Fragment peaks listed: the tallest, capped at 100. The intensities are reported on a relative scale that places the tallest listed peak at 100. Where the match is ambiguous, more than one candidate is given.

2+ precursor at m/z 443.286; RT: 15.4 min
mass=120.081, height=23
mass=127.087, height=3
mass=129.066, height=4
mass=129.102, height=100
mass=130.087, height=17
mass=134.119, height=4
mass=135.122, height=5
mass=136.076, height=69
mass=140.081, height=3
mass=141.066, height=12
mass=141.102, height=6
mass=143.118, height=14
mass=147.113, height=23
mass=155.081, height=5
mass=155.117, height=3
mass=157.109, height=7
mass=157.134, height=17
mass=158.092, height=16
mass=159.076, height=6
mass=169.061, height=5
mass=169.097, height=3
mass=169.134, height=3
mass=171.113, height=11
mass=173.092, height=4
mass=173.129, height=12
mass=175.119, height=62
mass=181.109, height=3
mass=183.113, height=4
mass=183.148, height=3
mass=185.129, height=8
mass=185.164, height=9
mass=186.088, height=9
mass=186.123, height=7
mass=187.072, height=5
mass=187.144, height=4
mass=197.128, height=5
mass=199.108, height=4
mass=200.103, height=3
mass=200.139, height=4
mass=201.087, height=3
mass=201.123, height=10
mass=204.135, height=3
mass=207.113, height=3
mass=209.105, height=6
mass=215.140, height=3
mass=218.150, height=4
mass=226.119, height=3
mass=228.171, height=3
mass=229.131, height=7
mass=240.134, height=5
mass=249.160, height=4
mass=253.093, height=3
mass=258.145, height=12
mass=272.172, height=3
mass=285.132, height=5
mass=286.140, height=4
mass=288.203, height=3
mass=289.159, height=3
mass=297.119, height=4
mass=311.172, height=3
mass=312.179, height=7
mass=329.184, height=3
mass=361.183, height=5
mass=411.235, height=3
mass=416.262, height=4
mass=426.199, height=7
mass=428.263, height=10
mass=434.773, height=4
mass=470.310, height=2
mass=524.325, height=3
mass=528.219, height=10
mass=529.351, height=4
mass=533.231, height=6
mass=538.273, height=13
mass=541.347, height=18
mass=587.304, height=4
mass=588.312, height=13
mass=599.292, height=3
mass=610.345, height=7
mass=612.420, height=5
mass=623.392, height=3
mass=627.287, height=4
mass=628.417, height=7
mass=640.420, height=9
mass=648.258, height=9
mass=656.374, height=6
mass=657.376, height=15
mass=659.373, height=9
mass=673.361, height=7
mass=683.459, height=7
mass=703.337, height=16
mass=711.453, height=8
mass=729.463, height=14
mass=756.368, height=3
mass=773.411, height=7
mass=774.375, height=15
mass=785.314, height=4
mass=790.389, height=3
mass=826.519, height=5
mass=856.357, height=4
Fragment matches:
y1 175.12
y4 416.26
y5 529.35
y6 628.42
y7 729.46
b4 470.31
b5 541.35
b6 640.42
b7 711.45
y1-H2O 157.11
y1-NH3 158.09
y2-NH3 229.13
b5-NH3 524.33
b6-NH3 623.39
a6 612.42
a7 683.46
p-NH3^2+ 434.77
Interpretation: RTVLAVAR (very high, 99%)
Modified residues: none; Calculated monoisotopic mass: 884.5556 Da; Share of listed intensity explained: 21%; Cleavages seen: 7 of 7; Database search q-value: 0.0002; Measured neutral mass: 884.557 Da

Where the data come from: Digestion of the proteins employed trypsin. Tandem mass spectra were obtained on Q Exactive HF by means of HCD fragmentation.